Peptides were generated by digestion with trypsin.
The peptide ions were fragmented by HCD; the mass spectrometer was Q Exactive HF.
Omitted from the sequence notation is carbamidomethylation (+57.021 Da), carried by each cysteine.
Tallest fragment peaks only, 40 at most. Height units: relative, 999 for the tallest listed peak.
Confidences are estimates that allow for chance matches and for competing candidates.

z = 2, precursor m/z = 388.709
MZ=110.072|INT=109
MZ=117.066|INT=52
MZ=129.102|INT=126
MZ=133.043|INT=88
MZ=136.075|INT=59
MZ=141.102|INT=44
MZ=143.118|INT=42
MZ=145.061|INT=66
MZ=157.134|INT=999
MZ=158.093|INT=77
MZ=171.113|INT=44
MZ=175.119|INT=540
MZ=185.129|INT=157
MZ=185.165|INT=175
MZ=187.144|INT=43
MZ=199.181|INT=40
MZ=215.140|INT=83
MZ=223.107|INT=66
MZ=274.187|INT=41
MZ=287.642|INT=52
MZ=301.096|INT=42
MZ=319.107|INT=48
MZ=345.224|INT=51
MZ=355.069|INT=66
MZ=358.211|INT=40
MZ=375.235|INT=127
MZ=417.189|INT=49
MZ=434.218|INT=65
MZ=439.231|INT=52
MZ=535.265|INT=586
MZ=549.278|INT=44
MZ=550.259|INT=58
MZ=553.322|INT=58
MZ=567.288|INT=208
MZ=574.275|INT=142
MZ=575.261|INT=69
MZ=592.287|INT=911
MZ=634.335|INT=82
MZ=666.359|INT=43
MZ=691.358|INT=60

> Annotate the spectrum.
175.119  y1 +R
274.187  y2 +V
434.218  y3 +C
535.265  y4 +T
592.287  y5 +G
185.129  b2 +AL
158.093  y1-NH3
417.189  y3-NH3
574.275  y5-H2O
575.261  y5-NH3
287.642  y5-H2O²⁺
157.134  a2
143.118  int LG-CO
171.113  int LG
301.096  int GTC-H2O
319.107  int GTC
133.043  imm C(cam)

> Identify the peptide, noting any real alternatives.
ALGTCVR, probability 0.99